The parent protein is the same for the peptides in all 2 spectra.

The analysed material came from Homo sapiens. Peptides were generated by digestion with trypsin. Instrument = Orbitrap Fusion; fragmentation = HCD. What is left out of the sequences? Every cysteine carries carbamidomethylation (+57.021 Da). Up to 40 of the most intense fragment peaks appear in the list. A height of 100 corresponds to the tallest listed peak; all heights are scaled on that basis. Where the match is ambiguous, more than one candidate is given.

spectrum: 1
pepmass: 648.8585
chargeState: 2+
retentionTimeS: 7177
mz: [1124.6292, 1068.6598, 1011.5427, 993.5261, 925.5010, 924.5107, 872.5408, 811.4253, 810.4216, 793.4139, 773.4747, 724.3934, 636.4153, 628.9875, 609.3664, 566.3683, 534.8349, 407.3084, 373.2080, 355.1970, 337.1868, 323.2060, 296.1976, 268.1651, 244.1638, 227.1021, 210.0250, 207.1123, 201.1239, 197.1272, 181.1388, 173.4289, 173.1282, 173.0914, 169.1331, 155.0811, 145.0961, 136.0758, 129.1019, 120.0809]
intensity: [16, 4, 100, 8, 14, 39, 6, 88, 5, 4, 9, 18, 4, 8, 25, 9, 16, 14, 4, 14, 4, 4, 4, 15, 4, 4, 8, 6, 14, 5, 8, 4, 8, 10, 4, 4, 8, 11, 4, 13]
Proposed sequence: ATISLSDSDLLR(+6.02) 0.99
Fragment assignments: a2 at 145.0961, b2-H2O at 155.0811, b2 at 173.0914, internal-IS-CO at 173.1282, y1 at 181.1388, internal-IS at 201.1239, b3-H2O at 268.1651, b4-H2O at 355.1970, b4 at 373.2080, y3 at 407.3084, y5 at 609.3664, y6 at 724.3934, y7-H2O at 793.4139, y7 at 811.4253, y8 at 924.5107, y9-H2O at 993.5261, y9 at 1011.5427, y10 at 1124.6292

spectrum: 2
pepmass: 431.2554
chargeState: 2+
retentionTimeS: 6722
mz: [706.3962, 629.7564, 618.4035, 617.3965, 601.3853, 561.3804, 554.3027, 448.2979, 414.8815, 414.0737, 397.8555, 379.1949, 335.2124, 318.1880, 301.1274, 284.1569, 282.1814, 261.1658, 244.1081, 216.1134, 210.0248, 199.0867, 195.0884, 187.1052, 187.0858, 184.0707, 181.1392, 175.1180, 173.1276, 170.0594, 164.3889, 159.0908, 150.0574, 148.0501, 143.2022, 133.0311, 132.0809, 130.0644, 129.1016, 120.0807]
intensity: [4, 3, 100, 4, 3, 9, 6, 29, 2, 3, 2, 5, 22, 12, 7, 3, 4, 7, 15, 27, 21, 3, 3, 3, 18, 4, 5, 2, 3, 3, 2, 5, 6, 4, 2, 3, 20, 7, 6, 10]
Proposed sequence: GWGLLGPR(+6.02) 0.99
Fragment assignments: imm(W) at 159.0908, y1 at 181.1392, a2 at 216.1134, b2 at 244.1081, y2-NH3 at 261.1658, b3 at 301.1274, y3-NH3 at 318.1880, y3 at 335.2124, y4 at 448.2979, y5 at 561.3804, y6 at 618.4035

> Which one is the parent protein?
ATP-dependent RNA helicase DHX30 (DHX30, Q7L2E3).

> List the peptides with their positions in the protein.
GWGLLGPR (123-130), ATISLSDSDLLR (1116-1127).

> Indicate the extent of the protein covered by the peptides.
2% of the protein: 20 of 1194 residues.